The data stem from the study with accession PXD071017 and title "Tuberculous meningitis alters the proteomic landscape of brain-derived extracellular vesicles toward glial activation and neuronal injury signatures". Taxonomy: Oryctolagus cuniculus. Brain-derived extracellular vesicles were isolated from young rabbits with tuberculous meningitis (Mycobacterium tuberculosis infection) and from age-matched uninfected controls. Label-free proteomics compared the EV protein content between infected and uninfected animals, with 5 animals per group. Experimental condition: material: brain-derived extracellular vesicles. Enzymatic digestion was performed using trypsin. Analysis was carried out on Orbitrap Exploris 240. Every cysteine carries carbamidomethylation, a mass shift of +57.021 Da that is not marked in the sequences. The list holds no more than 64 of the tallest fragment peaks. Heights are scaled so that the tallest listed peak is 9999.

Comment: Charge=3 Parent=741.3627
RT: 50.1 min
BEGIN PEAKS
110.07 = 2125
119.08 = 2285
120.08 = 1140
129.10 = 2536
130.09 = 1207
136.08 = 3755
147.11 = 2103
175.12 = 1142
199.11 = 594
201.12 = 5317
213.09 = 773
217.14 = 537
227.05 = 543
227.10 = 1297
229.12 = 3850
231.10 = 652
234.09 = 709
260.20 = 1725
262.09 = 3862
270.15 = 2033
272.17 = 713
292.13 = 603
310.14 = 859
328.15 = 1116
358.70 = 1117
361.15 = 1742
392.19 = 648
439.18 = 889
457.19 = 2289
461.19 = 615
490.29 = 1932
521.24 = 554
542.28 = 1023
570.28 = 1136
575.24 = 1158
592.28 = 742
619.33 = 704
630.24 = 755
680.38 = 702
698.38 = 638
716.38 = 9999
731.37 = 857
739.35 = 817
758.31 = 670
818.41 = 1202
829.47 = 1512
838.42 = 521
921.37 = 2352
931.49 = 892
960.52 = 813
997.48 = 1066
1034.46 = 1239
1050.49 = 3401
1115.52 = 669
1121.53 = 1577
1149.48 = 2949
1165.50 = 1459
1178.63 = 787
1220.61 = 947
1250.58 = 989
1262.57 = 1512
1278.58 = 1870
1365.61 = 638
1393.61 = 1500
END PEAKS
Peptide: VEYQEDRNDLMIPETELK (0.99)
PTMs: none | Chemical formula: C95H152N24O35S | Monoisotopic mass: 2221.0573 Da | Mass error: +4.0 ppm | Matched intensity: 58% | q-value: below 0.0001 | Neutral mass: 2221.066 Da | Order not fixed by the main ion series: V1-E2, Y3-N8, T15-E16
Interpreted peaks:
mz,ion
716.38,y6
201.12,a2
229.12,b2
136.08,imm Y
1149.48,b9
129.10,y1-H2O
457.19,int. PETE
147.11,y1
490.29,y4
260.20,y2
829.47,y7
1262.57,b10
1393.61,b11
227.10,int. PE
1034.46,b8
130.09,y1-NH3
575.24,b9++
570.28,int. PETEL
358.70,y6++
328.15,int. PET
997.48,y16++
310.14,int. PET-H2O
960.52,y8
213.09,int. ET-H2O
619.33,y5
231.10,int. ET
698.38,y6-H2O
1365.61,a11
292.13,int. YQ
199.11,int. PE-CO
Looks chimeric with: TCVAPDVFAENMK (2+), giving b2 262.09, b3 361.15, y5 592.28, y6 739.35, y7 838.42, y9 1050.49, y10 1121.53, y11 1220.61